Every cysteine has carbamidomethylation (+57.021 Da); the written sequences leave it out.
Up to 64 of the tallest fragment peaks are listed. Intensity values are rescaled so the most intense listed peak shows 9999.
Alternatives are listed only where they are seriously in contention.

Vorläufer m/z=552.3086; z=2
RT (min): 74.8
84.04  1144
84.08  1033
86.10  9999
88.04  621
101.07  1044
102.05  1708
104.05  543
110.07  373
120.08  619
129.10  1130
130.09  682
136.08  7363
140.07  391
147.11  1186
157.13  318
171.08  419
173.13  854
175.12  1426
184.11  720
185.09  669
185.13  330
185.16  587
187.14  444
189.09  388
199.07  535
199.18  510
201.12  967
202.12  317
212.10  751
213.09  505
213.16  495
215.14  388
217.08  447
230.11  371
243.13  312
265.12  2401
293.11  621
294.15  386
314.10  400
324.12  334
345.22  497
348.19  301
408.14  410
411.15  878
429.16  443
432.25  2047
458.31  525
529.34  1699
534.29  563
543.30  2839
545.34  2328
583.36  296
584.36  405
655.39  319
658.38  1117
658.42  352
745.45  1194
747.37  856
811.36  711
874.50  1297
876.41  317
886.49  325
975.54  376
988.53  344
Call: QTESLLSGLR, probability 0.99
Modifications: none | Error: +4.0 ppm | Share of listed intensity explained: 50% | Cleavages seen: 8 of 9 | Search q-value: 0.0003 | From protein: Calpain 12 (capn12, A0A671VZW4) | Protein positions: 630-639 | Protein's organism: Sparus aurata | Residues the ladder does not order: G8-L9
What each peak is: imm(L/I) = 86.10; prec-H2O^2 = 543.30; y(5) = 545.34; y(4) = 432.25; imm(E) = 102.05; y(1) = 175.12; y(8) = 874.50; y(7) = 745.45; imm(E-H2O) = 84.04; a(1) = 101.07; int. SL = 201.12; int. SL-CO = 173.13; b(2)-H2O = 212.10; int. ES-H2O = 199.07; b(2)-NH3 = 213.09; y(3) = 345.22; int. ES = 217.08; b(4)-NH3 = 429.16; int. ES-CO = 189.09; y(9) = 975.54; b(2) = 230.11; y(6) = 658.42; a(2) = 202.12

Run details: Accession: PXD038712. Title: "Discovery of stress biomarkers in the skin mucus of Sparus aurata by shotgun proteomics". The biological material was derived from Sparus aurata. Conditions of this sample: material: skin mucus; treatment: hypoxia. Digestion: trypsin. Measured on Q Exactive.